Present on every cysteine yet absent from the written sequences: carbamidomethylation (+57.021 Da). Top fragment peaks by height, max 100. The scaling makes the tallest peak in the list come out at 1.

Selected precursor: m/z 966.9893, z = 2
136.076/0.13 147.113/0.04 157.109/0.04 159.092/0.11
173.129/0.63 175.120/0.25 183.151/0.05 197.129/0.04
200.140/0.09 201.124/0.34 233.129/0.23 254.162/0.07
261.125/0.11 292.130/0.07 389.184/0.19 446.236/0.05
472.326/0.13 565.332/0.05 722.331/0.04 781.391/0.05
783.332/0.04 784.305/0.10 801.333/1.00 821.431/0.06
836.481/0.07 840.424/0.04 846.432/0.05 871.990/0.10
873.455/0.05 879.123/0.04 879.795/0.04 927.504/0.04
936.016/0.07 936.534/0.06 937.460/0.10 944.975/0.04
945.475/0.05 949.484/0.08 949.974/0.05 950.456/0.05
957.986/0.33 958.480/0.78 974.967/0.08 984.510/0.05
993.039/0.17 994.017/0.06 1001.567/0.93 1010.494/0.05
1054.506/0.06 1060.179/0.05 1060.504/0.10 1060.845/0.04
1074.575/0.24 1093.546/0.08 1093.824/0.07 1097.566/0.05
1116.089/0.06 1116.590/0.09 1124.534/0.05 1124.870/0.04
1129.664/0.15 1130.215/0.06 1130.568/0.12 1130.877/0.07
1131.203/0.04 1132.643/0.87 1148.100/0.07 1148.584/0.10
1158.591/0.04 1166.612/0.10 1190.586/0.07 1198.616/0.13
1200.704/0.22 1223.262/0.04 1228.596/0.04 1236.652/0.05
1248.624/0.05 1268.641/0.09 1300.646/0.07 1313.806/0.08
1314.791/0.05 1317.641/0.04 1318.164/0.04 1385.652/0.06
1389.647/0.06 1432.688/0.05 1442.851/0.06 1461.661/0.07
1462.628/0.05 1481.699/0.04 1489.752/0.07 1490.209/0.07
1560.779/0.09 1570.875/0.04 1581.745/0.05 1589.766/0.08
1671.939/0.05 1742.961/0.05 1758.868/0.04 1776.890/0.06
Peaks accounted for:
175.120,y1
472.326,y4
1132.643,y10
1776.890,y16
254.162,b2
801.333,b7
1461.661,b13
1758.868,b16
157.109,y1-H2O
783.332,b7-H2O
784.305,b7-NH3
722.331,b13-H2O++
957.986,precursor-H2O++
958.480,precursor-NH3++
Rank 1: RPSANCDPFSVTEALIR (90%)
Modifications: only the fixed ones
Theoretical neutral mass: 1931.9523 Da
Precursor mass error: +6.1 ppm
Share of listed intensity explained: 32%
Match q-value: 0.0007
Species: Homo sapiens
Precursor neutral mass: 1931.964 Da

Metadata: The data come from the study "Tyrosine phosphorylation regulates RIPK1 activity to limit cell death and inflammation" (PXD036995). Taxon: Homo sapiens. The study asks how tyrosine phosphorylation of RIPK1 regulates TNF-induced cell death and inflammation. For the proteomics part, Flag-tagged human RIPK1 was overexpressed in HEK293T cells and immunoprecipitated to identify associated proteins, including candidate kinases, by LC-MS/MS of excised gel bands. The sample: strain: HEK293T; material: cells; genotype: overexpression of Flag-tagged human RIPK1; treatment: anti-Flag pull-down of Flag-RIPK1; extract: anti-Flag immunoprecipitate, in-gel tryptic digest. enzyme=trypsin. Fragmentation was carried out by HCD, with Orbitrap Fusion as the instrument.